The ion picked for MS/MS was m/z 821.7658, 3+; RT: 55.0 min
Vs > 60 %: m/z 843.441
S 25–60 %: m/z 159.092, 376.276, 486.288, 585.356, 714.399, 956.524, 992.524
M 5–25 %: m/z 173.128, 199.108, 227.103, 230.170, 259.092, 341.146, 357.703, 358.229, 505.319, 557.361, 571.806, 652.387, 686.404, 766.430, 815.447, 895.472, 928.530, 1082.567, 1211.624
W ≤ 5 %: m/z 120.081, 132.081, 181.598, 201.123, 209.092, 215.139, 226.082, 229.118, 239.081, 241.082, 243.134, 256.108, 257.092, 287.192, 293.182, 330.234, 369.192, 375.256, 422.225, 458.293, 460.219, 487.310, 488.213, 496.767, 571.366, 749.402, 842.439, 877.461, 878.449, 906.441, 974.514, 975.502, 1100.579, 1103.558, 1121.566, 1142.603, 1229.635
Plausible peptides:
- (+229.16)-GAQVEEIWSLEPENFEK(+229.16) (confidence 99%)
Molecular formula: C106[13C]8H173N23[15N]2O35
Precursor error: +0.8 ppm
Explained intensity: 89%
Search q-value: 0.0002
Protein match: Ubiquitin carboxyl-terminal hydrolase (Uchl5, A0ABK0LGX9)
Organism: Rattus norvegicus
Precursor neutral mass: 2462.276 Da
Residues the ladder does not order: none
Fragment assignments: 376.276 is y1 | 505.319 is y2 | 652.387 is y3 | 766.430 is y4 | 895.472 is y5 | 992.524 is y6 | 496.767 is y6++ | 1121.566 is y7 | 287.192 is b1 | 358.229 is b2 | 486.288 is b3 | 585.356 is b4 | 714.399 is b5 | 843.441 is b6 | 956.524 is b7 | 1142.603 is b8 | 1229.635 is b9 | 487.310 is y2-H2O | 749.402 is y4-NH3 | 877.461 is y5-H2O | 878.449 is y5-NH3 | 974.514 is y6-H2O | 975.502 is y6-NH3 | 1103.558 is y7-H2O | 1211.624 is b9-H2O | 330.234 is a2 | 458.293 is a3 | 557.361 is a4 | 686.404 is a5 | 815.447 is a6 | 928.530 is a7 | 173.128 is internal-SL-CO | 199.108 is internal-EP-CO | 201.123 is internal-SL | 209.092 is internal-EP-H2O | 215.139 is internal-EI-CO | 227.103 is internal-EP | 229.118 is internal-VE | 241.082 is internal-EE-H2O | 243.134 is internal-EI | 259.092 is internal-EE | 341.146 is internal-PEN | 488.213 is internal-PENF | 120.081 is imm. F | 159.092 is imm. W | 230.170 is cleaved tag

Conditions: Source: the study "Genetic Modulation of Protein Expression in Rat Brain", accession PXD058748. Sample source (organism): Rattus norvegicus. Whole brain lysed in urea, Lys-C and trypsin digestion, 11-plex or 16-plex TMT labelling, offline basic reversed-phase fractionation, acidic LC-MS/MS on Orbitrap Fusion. Experimental condition: material: whole brain. Protein digestion was performed with trypsin. Instrument = Orbitrap Fusion; fragmentation = HCD.